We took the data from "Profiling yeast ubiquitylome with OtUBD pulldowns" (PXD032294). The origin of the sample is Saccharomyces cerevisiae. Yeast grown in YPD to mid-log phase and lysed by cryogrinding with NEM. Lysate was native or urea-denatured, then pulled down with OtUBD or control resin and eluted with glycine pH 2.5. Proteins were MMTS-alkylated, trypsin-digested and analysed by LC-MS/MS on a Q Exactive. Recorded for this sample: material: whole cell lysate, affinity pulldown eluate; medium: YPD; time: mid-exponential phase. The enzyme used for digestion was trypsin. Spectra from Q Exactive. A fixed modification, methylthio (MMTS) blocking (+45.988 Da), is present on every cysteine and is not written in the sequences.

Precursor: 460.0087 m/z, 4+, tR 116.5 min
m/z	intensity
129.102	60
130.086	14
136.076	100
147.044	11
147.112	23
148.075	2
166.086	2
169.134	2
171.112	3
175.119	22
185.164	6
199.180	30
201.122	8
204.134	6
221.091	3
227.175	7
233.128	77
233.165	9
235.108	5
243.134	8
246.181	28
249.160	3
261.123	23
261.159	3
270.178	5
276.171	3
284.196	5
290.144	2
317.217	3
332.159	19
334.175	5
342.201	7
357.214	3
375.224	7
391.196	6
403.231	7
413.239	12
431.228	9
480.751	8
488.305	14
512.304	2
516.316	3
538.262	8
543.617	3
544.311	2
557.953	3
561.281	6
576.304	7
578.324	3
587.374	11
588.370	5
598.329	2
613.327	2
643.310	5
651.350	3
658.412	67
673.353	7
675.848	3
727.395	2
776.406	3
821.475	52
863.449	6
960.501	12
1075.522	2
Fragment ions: y1 at 147.112; y2 at 204.134; y3 at 317.217; y5 at 561.281; y7 at 776.406; y8 at 863.449; y9 at 960.501; y9^2 at 480.751; y10 at 1075.522; y10^2 at 538.262; y12^2 at 675.848; b2 at 227.175; y1-18 at 129.102; y1-17 at 130.086; a2 at 199.180
Sequence: LILFFKDPSSKDELGK (prob. 99%)
Modifications: none | Formula: C86H137N19O25 | Theoretical neutral mass: 1836.0033 Da | Error: +1.3 ppm | Intensity explained: 24% | Bonds covered: 10 of 15 | Source protein: Vacuolar protein-sorting-associated protein 36 (VPS36, Q06696) | Location: 90-105 | Measured neutral mass: 1836.006 Da